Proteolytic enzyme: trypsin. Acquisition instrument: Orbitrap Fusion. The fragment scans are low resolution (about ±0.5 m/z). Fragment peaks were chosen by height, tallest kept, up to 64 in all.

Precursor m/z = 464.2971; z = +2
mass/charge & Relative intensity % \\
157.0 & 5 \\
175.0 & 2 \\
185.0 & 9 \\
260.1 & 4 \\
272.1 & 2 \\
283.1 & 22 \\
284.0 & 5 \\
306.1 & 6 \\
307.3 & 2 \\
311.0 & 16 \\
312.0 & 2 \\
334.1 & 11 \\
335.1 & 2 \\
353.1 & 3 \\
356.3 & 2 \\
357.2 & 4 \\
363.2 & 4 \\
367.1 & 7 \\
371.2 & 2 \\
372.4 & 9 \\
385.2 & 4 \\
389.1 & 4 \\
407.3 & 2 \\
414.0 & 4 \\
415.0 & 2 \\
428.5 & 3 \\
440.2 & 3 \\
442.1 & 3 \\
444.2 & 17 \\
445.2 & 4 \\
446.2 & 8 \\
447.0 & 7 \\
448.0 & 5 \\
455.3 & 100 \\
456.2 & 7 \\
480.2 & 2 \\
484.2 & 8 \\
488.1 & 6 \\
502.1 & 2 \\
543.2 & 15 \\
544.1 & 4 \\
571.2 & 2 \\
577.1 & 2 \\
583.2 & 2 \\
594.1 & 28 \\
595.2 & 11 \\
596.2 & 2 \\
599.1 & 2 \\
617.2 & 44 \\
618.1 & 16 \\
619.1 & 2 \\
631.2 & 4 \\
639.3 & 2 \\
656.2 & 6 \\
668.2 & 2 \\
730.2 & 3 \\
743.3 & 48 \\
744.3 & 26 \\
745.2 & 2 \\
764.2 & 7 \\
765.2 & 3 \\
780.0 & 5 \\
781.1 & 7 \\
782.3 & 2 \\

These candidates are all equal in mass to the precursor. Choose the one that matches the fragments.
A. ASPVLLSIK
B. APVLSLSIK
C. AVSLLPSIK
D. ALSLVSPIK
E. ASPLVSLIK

Answer D: ALSLVSPIK. Number of matched b and y ions: 5 for A, 4 for B, 7 for C, 15 for D and 5 for E.

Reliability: 99%
Fragment ions: 157.0 -> a2+; 185.0 -> b2+; 260.1 -> y2+; 272.1 -> b3+; 357.2 -> y3+; 367.1 -> b4-H2O+; 372.4 -> y7++; 385.2 -> b4+; 444.2 -> y4+; 445.2 -> y4+ isotope; 455.3 -> p-H2O++; 484.2 -> b5+; 543.2 -> y5+; 544.1 -> y5+ isotope; 571.2 -> b6+; 656.2 -> y6+; 668.2 -> b7+; 743.3 -> y7+; 744.3 -> y7+ isotope